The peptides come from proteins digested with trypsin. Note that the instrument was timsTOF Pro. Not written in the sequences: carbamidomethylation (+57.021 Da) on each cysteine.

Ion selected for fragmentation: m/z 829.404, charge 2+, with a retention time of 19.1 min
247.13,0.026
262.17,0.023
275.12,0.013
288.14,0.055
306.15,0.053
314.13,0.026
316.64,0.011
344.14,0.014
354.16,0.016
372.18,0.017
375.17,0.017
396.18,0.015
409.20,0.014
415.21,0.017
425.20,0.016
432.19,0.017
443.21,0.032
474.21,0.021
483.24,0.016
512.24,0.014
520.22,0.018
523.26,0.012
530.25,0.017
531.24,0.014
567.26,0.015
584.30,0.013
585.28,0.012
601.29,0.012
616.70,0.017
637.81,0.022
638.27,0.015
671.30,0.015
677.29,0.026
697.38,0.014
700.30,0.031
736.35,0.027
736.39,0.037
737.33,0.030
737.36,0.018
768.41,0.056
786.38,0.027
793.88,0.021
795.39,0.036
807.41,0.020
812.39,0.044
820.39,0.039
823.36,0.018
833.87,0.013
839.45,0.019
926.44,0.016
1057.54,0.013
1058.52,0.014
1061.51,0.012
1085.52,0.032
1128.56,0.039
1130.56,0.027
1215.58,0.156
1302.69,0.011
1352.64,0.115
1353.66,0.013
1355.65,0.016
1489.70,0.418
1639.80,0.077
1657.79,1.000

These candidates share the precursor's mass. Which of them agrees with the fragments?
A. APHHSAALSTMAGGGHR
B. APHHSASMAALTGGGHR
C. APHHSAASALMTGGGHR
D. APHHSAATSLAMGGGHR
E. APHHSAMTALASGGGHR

The answer is B. How many b and y ions does each candidate match? 12 for A, 15 for B, 12 for C, 11 for D and 11 for E.

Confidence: 99%
Labelled peaks: 1657.79 prec | 1489.70 y15 | 1215.58 y13 | 1352.64 y14 | 768.41 y8 | 288.14 b3-H2O | 306.15 b3 | 820.39 prec-H2O++ | 1128.56 y12 | 443.21 b4 | 736.35 y15-H2O++ | 793.88 y16++ | 839.45 y9 | 372.18 PHH internal | 530.25 b5 | 483.24 y5 | 425.20 b4-H2O | 567.26 y6-NH3 | 512.24 b5-H2O | 697.38 y7 | 409.20 y4-NH3 | 1057.54 y11 | 1353.66 y14 M+1 | 584.30 y6 | 601.29 b6